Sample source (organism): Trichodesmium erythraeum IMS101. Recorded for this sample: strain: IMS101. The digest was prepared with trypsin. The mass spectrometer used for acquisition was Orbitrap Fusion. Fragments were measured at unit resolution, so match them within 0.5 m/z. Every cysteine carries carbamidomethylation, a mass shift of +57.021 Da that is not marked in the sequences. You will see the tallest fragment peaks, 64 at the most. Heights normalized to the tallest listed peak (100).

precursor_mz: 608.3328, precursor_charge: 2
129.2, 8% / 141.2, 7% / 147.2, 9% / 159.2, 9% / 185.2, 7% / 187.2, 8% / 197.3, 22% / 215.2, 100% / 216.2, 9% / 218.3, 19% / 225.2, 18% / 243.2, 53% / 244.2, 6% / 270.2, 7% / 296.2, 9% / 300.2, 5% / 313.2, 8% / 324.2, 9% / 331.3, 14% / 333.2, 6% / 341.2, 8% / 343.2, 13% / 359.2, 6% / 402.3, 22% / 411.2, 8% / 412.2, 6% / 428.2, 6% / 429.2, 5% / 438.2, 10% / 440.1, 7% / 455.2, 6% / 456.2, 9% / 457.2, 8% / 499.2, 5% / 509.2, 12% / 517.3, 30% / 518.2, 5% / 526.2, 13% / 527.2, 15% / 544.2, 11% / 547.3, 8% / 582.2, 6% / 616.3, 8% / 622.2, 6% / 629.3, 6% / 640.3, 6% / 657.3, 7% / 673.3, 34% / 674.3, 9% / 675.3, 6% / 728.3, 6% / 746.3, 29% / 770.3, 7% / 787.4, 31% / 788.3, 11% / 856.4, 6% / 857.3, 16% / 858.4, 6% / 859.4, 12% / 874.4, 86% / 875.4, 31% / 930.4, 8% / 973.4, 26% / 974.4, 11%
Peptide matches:
1. ELVSNGVDAIAK (prob. 99%)
Formula: C52H90N14O19 | Calculated mass: 1214.6507 Da | Error: +0.3 ppm | Explained intensity: 65% | Bonds covered: 10 of 11 | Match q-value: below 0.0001 | Protein match: ATP-binding region, ATPase-like (Tery_4127, Q10X89) | Protein positions: 35-46 | Neutral mass: 1214.651 Da | Stretches of unproven order: E1-L2
Labelled peaks: 147.2 -> y1+ | 218.3 -> y2+ | 331.3 -> y3+ | 402.3 -> y4+ | 517.3 -> y5+ | 616.3 -> y6+ | 673.3 -> y7+ | 787.4 -> y8+ | 874.4 -> y9+ | 973.4 -> y10+ | 243.2 -> b2+ | 313.2 -> y3-H2O+ | 499.2 -> y5-H2O+ | 770.3 -> y8-NH3+ | 856.4 -> y9-H2O+ | 225.2 -> b2-H2O+ | 324.2 -> b3-H2O+ | 411.2 -> b4-H2O+ | 526.2 -> b5-NH3+ | 582.2 -> b6-H2O+ | 215.2 -> a2+ | 857.3 -> y9-NH3+ or a9+ | 518.2 -> y5+ iso1 | 674.3 -> y7+ iso1 | 788.3 -> y8+ iso1 | 875.4 -> y9+ iso1 | 974.4 -> y10+ iso1